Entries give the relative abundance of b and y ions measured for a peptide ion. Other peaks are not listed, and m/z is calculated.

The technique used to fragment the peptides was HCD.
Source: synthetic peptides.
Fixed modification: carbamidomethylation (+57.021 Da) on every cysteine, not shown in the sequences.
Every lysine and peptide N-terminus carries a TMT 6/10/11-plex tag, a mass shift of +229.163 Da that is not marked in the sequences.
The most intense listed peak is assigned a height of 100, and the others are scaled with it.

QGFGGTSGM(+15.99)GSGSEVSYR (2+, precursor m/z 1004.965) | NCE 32
<peaks>
358.229 (100.0) "b1"
562.319 (55.1) "b3"
175.119 (46.9) "y1"
524.283 (43.9) "y4"
415.250 (34.7) "b2"
941.432 (31.6) "y9"
619.340 (26.5) "b4"
777.409 (21.4) "b6"
797.379 (21.4) "y7"
864.441 (20.4) "b7"
425.214 (19.4) "y3"
921.463 (19.4) "b8"
676.362 (13.3) "b5"
653.325 (12.2) "y5"
338.182 (10.2) "y2"
884.411 (9.2) "y8"
1068.498 (8.2) "b9"
740.357 (7.1) "y6"
1212.552 (7.1) "b11"
1651.702 (7.1) "y17"
1485.648 (6.1) "b14"
1232.521 (5.1) "y12"
</peaks>

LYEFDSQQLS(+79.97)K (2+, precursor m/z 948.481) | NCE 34
<peaks>
897.456 (100.0) "b5"
343.254 (87.0) "b1"
635.360 (67.0) "b3"
376.276 (55.0) "y1"
506.318 (50.0) "b2"
1240.605 (27.0) "b8"
782.429 (26.0) "b4"
1112.546 (24.0) "b7"
984.488 (15.0) "b6"
1353.689 (12.0) "b9"
999.507 (3.0) "y6"
</peaks>

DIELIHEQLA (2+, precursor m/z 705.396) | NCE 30
<peaks>
604.330 (100.0) "b8²⁺"
540.300 (58.0) "b7²⁺"
813.492 (47.0) "b5"
475.779 (36.0) "b6²⁺"
660.872 (32.0) "b9²⁺"
700.408 (27.0) "b4"
587.324 (10.0) "b3"
597.299 (10.0) "y5"
950.551 (9.0) "b6"
1079.593 (5.0) "b7"
345.197 (4.0) "b1"
331.198 (3.0) "y3"
203.139 (2.0) "y2"
458.281 (2.0) "b2"
460.240 (2.0) "y4"
710.383 (1.0) "y6"
</peaks>

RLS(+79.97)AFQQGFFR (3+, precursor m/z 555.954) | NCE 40
<peaks>
526.277 (100.0) "y4"
175.119 (98.0) "y1"
193.639 (71.0) "b1²⁺"
654.336 (68.0) "y5"
782.394 (38.0) "y6"
322.187 (27.0) "y2"
333.681 (19.0) "b3²⁺"
929.463 (17.0) "y7"
469.256 (16.0) "y3"
386.271 (15.0) "b1"
1000.500 (15.0) "y8"
506.763 (12.0) "b6²⁺"
250.181 (11.0) "b2²⁺"
599.303 (8.0) "b8²⁺"
442.733 (7.0) "b5²⁺"
570.792 (6.0) "b7²⁺"
499.355 (3.0) "b2"
</peaks>

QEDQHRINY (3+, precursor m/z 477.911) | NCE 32
<peaks>
602.298 (100.0) "b3"
512.262 (31.0) "b6²⁺"
702.368 (24.0) "y5"
487.271 (23.0) "b2"
625.826 (22.0) "b8²⁺"
565.309 (21.0) "y4"
358.229 (20.0) "b1"
730.357 (17.0) "b4"
182.081 (15.0) "y1"
351.688 (6.0) "y5²⁺"
568.804 (5.0) "b7²⁺"
296.124 (4.0) "y2"
830.427 (4.0) "y6"
415.717 (3.0) "y6²⁺"
434.212 (3.0) "b5²⁺"
867.416 (3.0) "b5"
473.230 (2.0) "y7²⁺"
945.454 (1.0) "y7"
</peaks>

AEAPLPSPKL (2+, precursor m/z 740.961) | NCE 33
<peaks>
501.287 (100.0) "b3"
770.497 (86.0) "y5"
430.250 (77.0) "b2"
586.413 (57.0) "y3"
711.424 (56.0) "b5"
980.634 (43.0) "y7"
675.413 (35.0) "b9²⁺"
301.207 (29.0) "b1"
895.509 (14.0) "b7"
598.340 (13.0) "b4"
1051.671 (13.0) "y8"
673.445 (7.0) "y4"
385.752 (5.0) "y5²⁺"
883.581 (5.0) "y6"
1180.714 (5.0) "y9"
489.360 (2.0) "y2"
490.821 (2.0) "y7²⁺"
526.339 (2.0) "y8²⁺"
808.477 (1.0) "b6"
</peaks>

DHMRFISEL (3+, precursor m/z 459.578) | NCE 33
<peaks>
623.316 (100.0) "b8²⁺"
558.795 (69.0) "b7²⁺"
132.102 (60.0) "y1"
515.279 (43.0) "b6²⁺"
458.737 (36.0) "b5²⁺"
385.202 (34.0) "b4²⁺"
345.197 (22.0) "b1"
482.256 (8.0) "b2"
241.632 (4.0) "b2²⁺"
613.297 (2.0) "b3"
895.471 (1.0) "y7"
</peaks>

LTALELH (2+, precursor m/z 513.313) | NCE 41
<peaks>
156.077 (100.0) "y1"
515.339 (70.0) "b3"
628.423 (52.0) "b4"
757.466 (48.0) "b5"
444.302 (23.0) "b2"
343.254 (17.0) "b1"
269.161 (10.0) "y2"
870.550 (2.0) "b6"
</peaks>

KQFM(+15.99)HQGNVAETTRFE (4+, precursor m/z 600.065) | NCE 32
<peaks>
482.596 (100.0) "b8³⁺"
853.405 (68.0) "y7"
782.368 (49.0) "y6"
573.828 (47.0) "b5²⁺"
653.325 (37.0) "y5"
515.618 (36.0) "b9³⁺"
425.574 (27.0) "b6³⁺"
444.581 (26.0) "b7³⁺"
505.299 (21.0) "b4²⁺"
723.390 (19.0) "b8²⁺"
1123.538 (13.0) "y10"
552.278 (12.0) "y4"
539.297 (10.0) "b10³⁺"
952.473 (10.0) "y8"
431.781 (9.0) "b3²⁺"
382.888 (6.0) "b5³⁺"
637.858 (5.0) "b6²⁺"
666.368 (5.0) "b7²⁺"
1066.516 (5.0) "y9"
148.060 (4.0) "y1"
358.247 (4.0) "b2²⁺"
451.230 (4.0) "y3"
772.924 (4.0) "b9²⁺"
295.129 (3.0) "y2"
582.312 (3.0) "b11³⁺"
294.218 (2.0) "b1²⁺"
808.443 (2.0) "b10²⁺"
327.166 (1.0) "y5²⁺"
</peaks>

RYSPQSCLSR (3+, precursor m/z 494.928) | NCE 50
<peaks>
175.119 (100.0) "y1"
193.639 (53.0) "b1²⁺"
622.298 (39.0) "y5"
431.243 (33.0) "b5²⁺"
318.687 (31.0) "b3²⁺"
262.151 (30.0) "y2"
375.235 (21.0) "y3"
386.271 (19.0) "b1"
535.266 (18.0) "y4"
847.409 (15.0) "y7"
275.171 (14.0) "b2²⁺"
750.356 (12.0) "y6"
367.213 (9.0) "b4²⁺"
474.759 (9.0) "b6²⁺"
549.335 (5.0) "b2"
636.367 (5.0) "b3"
861.478 (5.0) "b5"
934.441 (5.0) "y8"
1097.504 (3.0) "y9"
948.510 (2.0) "b6"
554.774 (1.0) "b7²⁺"
</peaks>

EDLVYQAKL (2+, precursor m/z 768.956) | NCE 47
<peaks>
474.240 (100.0) "b2"
587.324 (35.0) "b3"
686.392 (19.0) "b4"
359.213 (17.0) "b1"
489.360 (8.0) "y2"
560.397 (6.0) "y3"
849.456 (6.0) "b5"
688.456 (3.0) "y4"
851.519 (3.0) "y5"
977.514 (3.0) "b6"
</peaks>